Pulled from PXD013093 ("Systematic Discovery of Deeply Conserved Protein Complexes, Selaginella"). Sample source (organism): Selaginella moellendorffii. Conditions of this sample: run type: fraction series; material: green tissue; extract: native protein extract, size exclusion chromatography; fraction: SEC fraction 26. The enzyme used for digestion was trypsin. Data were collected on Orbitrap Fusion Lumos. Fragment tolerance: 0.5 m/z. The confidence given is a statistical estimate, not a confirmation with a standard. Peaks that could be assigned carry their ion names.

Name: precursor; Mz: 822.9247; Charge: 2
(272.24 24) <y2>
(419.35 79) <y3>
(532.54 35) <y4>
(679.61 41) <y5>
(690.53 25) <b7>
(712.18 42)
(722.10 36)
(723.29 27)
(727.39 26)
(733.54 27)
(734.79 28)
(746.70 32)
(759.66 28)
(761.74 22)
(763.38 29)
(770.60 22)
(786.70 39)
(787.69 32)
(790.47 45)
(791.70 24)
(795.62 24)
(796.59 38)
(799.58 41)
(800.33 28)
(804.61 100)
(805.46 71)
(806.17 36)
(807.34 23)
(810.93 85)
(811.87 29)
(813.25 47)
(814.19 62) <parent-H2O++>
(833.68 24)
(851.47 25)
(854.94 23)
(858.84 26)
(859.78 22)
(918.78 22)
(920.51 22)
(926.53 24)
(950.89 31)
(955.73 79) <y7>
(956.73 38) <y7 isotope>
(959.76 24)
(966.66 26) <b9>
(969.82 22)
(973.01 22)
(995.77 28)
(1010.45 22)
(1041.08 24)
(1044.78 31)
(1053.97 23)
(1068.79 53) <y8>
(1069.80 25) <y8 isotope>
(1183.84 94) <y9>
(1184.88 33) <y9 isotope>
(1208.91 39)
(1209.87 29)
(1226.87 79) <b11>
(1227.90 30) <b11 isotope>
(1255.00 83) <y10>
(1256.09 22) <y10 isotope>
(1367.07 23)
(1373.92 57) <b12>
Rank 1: FGSVADLEFFLFPR
How sure: 0.99
Could also be: n/a
Modifications: none | Calculated mass: 1643.8348 Da | Cleavages seen: 8 of 13 | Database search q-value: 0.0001 | Precursor neutral mass: 1643.835 Da | Order not shown by the fragments: F1-V4, E8-F9, P13-R14